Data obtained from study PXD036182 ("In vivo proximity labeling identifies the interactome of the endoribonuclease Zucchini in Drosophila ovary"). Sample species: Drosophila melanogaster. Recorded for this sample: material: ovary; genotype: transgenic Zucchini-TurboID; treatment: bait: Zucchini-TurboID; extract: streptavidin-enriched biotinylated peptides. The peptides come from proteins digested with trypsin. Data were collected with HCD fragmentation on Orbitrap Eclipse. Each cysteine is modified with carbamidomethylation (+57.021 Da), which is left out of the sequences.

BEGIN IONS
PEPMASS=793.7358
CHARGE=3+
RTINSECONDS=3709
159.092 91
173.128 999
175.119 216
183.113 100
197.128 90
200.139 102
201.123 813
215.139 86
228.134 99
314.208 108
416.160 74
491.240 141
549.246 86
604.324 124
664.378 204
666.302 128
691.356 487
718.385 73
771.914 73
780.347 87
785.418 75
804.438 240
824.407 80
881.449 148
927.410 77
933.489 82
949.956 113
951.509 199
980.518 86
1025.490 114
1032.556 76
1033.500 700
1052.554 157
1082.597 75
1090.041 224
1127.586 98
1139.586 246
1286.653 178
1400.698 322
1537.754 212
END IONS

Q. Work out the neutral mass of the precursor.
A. From (m/z − 1.00728) × 3 we get 2378.186 Da.

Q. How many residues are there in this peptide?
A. Number of residues: 21.

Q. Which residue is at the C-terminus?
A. Arginine, symbol R.

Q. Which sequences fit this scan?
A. TVLPACSLHNFSTFLSICGVR
Confidence: near certain

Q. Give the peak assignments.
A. [(173.128, "a2"), (175.119, "y1"), (183.113, "b2-H2O"), (201.123, "b2"), (314.208, "b3"), (416.160, "internal-PACS"), (491.240, "y4"), (604.324, "y5"), (666.302, "internal-PACSLH"), (691.356, "y6"), (804.438, "y7"), (933.489, "y8-H2O"), (951.509, "y8"), (1033.500, "y18^2+"), (1052.554, "y9"), (1090.041, "y19^2+"), (1139.586, "y10"), (1286.653, "y11"), (1400.698, "y12"), (1537.754, "y13")]